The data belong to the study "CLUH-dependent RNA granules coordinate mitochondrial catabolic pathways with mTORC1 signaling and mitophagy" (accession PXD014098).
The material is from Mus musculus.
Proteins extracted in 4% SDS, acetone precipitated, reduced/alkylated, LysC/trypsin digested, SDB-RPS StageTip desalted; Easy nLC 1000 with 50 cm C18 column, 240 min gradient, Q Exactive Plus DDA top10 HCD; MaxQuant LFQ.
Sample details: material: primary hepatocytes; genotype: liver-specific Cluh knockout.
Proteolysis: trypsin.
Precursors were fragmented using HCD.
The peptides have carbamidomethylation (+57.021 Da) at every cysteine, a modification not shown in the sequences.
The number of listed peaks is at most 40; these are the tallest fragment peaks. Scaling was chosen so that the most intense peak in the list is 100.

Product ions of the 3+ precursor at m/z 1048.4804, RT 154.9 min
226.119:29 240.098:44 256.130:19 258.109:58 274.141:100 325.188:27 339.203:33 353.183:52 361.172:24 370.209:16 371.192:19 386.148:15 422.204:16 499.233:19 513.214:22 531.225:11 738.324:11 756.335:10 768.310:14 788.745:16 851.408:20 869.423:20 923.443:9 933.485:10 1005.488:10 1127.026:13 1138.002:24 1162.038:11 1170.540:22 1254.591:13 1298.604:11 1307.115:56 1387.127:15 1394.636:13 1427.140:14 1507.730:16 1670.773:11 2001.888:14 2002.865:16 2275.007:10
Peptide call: EQICPQIPVDEHDMKVDEVLYEDSPAS
Match probability: 0.90
Mods: only the fixed ones
Precursor error: +2.6 ppm
Intensity explained: 74%
Backbone bonds with an ion: 8 of 26
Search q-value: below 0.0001
Precursor neutral mass: 3142.419 Da
Residues the ladder does not order: E1-Q2, P5-Q6, P8-L20, Y21-D23, P25-S27
Ions assigned: 226.119 internal PQ, 240.098 b2-H2O, 256.130 y3-H2O, 258.109 b2, 274.141 y3, 339.203 internal PQI, 353.183 b3-H2O, 361.172 y4, 371.192 b3, 386.148 internal CPQ, 499.233 internal QICP, 513.214 b4-H2O, 531.225 b4, 738.324 b6-H2O, 756.335 b6, 768.310 y7, 851.408 b7-H2O, 869.423 b7, 1138.002 y20 2+, 1298.604 y23-NH3 2+, 1307.115 y23 2+, 1387.127 y24 2+, 1427.140 b24-NH3 2+, 2275.007 y20